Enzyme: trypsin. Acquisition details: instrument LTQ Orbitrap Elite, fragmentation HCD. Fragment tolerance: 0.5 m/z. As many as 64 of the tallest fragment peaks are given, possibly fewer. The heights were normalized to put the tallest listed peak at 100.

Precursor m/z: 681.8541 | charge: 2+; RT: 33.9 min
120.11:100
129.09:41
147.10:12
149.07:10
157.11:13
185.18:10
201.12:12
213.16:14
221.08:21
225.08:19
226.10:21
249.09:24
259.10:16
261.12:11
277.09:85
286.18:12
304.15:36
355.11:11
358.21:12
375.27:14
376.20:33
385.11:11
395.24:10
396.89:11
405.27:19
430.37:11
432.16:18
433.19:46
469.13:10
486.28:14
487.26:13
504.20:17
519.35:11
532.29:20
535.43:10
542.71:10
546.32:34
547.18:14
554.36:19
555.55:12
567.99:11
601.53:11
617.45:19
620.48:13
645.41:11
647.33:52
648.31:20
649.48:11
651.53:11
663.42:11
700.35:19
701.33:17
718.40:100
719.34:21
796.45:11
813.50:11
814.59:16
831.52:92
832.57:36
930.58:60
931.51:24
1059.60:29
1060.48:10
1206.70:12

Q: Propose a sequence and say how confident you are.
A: GVFEVLATNGNNK, almost certain

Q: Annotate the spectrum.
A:
120.11: Imm-F
129.09: a2
147.10: y1
157.11: b2
261.12: y2
286.18: b3-H2O
304.15: b3
358.21: y3-NH3
375.27: y3
405.27: a4
432.16: y4
433.19: b4
532.29: b5
546.32: y5
547.18: y5 13C
645.41: b6
647.33: y6
648.31: y6 13C
700.35: y7-H2O
718.40: y7
719.34: y7 13C
813.50: y8-H2O
831.52: y8
832.57: y8 13C
930.58: y9
1059.60: y10
1060.48: y10 13C
1206.70: y11

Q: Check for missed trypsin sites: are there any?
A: No missed sites.

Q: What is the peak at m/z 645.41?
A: m/z 645.41 is identified as b6, representing the first 6 residues (GVFEVL), charge 1+.

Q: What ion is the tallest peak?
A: The signal at m/z 120.11 is annotated Imm-F: the immonium ion of phenylalanine.